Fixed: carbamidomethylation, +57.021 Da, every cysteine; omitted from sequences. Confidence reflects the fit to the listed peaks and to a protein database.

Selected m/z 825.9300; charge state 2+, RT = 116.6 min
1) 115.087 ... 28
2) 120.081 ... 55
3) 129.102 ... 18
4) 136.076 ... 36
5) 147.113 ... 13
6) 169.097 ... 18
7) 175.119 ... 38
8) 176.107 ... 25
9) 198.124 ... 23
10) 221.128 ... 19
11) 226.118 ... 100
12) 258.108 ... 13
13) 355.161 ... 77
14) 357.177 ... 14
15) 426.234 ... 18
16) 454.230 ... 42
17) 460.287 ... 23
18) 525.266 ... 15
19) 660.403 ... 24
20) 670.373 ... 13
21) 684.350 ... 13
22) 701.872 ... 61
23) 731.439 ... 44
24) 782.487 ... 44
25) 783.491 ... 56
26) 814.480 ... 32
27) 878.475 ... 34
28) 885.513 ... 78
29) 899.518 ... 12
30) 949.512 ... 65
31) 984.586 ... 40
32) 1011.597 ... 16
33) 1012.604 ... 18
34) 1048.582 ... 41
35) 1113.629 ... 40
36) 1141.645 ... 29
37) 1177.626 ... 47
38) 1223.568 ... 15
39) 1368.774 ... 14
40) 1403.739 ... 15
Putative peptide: FTPQEVAM[Oxidation]ATVTALR [99%]
Chemical formula: C72H119N19O23S
Cleavages seen: 9 of 14
Protein: Fructose-bisphosphate aldolase (aldob, A0A8C4EGH7)
Neutral mass: 1649.845 Da
Fragment assignments:
mz,ion
120.081,immonium F
175.119,y1
221.128,a2
355.161,int. PQE
357.177,int. QEV
454.230,int. PQEV
460.287,y4
525.266,int. PQEVA
660.403,y6
701.872,y13 2+
731.439,y7
814.480,y8-CH4SO
878.475,y8
885.513,y9-CH4SO
949.512,y9
984.586,y10-CH4SO
1048.582,y10
1113.629,y11-CH4SO
1177.626,y11

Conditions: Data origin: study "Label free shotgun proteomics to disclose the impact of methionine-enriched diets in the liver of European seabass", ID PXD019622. Sample origin: Dicentrarchus labrax. Sample conditions: material: liver; time: 85 days of feeding. Proteins were subjected to digestion with trypsin. The mass spectrometer used for acquisition was Q Exactive.